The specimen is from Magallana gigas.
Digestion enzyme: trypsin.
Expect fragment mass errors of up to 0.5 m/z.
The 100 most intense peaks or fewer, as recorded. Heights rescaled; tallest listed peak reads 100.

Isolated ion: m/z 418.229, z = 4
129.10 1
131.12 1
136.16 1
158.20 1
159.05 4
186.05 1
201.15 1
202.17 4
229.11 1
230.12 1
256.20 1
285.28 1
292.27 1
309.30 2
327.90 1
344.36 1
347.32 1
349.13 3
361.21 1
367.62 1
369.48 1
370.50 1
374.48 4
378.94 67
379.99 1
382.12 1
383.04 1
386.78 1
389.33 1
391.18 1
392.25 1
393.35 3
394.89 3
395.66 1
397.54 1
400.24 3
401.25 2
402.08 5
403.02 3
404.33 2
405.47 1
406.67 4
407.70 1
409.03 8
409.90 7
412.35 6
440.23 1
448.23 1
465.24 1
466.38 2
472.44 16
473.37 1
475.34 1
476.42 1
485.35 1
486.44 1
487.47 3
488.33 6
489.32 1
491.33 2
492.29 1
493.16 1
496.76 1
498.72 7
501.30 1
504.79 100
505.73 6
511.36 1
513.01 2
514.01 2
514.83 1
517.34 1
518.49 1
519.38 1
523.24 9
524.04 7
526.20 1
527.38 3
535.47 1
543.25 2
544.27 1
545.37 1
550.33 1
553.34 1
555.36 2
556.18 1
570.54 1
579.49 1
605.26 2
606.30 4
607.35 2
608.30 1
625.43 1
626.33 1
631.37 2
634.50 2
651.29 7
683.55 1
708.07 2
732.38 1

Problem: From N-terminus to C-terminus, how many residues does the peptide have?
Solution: 16 amino acid residues.

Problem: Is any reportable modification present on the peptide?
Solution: Yes, carbamidomethylation on C5.

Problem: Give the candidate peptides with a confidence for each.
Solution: TGPPC(+57.02)IALKDVDGAKK
Estimated confidence: firm
Runners-up: none in contention

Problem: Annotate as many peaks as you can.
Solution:
202.17 y4^2
487.47 y9^2
523.24 y10^2
472.44 y13^3
504.79 y14^3
159.05 b2
527.38 b10^2
634.50 b12^2